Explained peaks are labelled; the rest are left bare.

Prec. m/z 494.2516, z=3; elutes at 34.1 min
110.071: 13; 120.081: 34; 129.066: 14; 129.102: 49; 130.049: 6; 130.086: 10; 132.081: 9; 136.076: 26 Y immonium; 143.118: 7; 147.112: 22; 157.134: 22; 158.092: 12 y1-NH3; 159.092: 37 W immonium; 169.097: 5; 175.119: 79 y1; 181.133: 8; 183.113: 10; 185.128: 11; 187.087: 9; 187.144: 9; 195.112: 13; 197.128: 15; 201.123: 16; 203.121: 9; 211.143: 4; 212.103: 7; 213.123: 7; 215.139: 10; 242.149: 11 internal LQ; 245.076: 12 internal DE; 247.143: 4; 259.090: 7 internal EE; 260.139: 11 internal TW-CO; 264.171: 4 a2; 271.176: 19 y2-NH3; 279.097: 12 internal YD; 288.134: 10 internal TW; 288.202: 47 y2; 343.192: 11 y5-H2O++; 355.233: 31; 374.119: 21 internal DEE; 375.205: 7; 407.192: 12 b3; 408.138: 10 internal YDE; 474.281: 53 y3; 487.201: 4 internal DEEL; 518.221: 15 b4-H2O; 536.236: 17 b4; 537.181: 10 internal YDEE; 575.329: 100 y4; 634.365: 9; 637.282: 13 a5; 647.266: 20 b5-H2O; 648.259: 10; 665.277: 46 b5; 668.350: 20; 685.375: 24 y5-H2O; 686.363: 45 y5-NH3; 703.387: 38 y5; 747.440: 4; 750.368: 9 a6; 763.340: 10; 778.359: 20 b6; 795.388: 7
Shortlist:
1. KYDEELQTWLR (0.99)
Elemental formula: C67H101N17O21 | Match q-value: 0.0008 | Neutral mass: 1479.733 Da

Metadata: Proteins were cut into peptides with trypsin. Source instrument: Q Exactive.